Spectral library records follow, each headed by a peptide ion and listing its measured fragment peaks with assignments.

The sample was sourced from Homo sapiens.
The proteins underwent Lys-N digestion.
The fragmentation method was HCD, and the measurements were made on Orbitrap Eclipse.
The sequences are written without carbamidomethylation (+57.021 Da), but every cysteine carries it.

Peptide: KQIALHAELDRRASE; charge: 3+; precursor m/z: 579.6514
1) 129.065 = 78
2) 129.102 = 999
3) 136.076 = 112
4) 157.396 = 64
5) 160.747 = 67
6) 161.431 = 80
7) 183.148 = 80
8) 197.164 = 74
9) 211.143 = 100
10) 212.138 = 87 = b4-H2O++
11) 229.021 = 163
12) 231.097 = 74
13) 239.151 = 89 = b2-H2O+
14) 240.132 = 119 = b2-NH3+
15) 241.082 = 130
16) 357.070 = 84
17) 422.733 = 127
18) 440.285 = 196
19) 443.228 = 283
20) 489.275 = 73
21) 523.276 = 102
22) 531.280 = 75
23) 552.298 = 103
24) 562.289 = 110
25) 571.801 = 84
26) 573.973 = 153 = precursor-NH3+++
27) 574.308 = 260 = precursor-NH3+++ M+1
28) 592.292 = 119 = y10++
29) 618.328 = 146 = y5+
30) 639.977 = 92
31) 645.660 = 178
32) 648.833 = 163 = y11++
33) 669.865 = 88
34) 670.352 = 134
35) 682.427 = 79
36) 682.682 = 90
37) 684.357 = 404 = y12++
38) 706.360 = 107
39) 718.882 = 95
40) 726.881 = 99
41) 727.381 = 164
42) 731.895 = 91 = y13-H2O++
43) 732.382 = 111 = y13-NH3++
44) 733.369 = 123
45) 740.892 = 787 = y13++
46) 754.868 = 106
47) 762.408 = 296
48) 762.897 = 375
49) 789.400 = 92
50) 790.391 = 102
51) 795.912 = 111 = y14-H2O++
52) 796.415 = 199 = y14-NH3++
53) 797.927 = 173
54) 804.920 = 567 = y14++
55) 827.435 = 83
56) 855.434 = 92
57) 903.955 = 92
58) 912.467 = 107
59) 959.479 = 87
60) 960.487 = 139
61) 1030.529 = 106
62) 1031.529 = 215
P(correct): 99%

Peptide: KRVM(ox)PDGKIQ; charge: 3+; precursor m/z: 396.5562
1) 129.102 = 999
2) 130.049 = 672 = y1-NH3+
3) 136.076 = 450
4) 147.076 = 682 = y1+
5) 178.108 = 131
6) 202.753 = 159
7) 225.644 = 234
8) 229.031 = 439
9) 234.158 = 658
10) 257.643 = 330 = b4-NH3++
11) 260.161 = 245 = y2+
12) 268.177 = 270 = b2-NH3+
13) 307.978 = 176
14) 329.181 = 293 = y6++
15) 357.642 = 154
16) 369.549 = 560
17) 375.224 = 413 = precursor-CH4SO+++
18) 390.886 = 197
19) 398.202 = 252 = int PDGK
20) 445.276 = 342 = y4+
21) 498.804 = 261
22) 511.281 = 231
23) 514.276 = 200 = b4-NH3+
24) 530.278 = 186
25) 560.303 = 348 = y5+
26) 657.356 = 386 = y6+
P(correct): 99%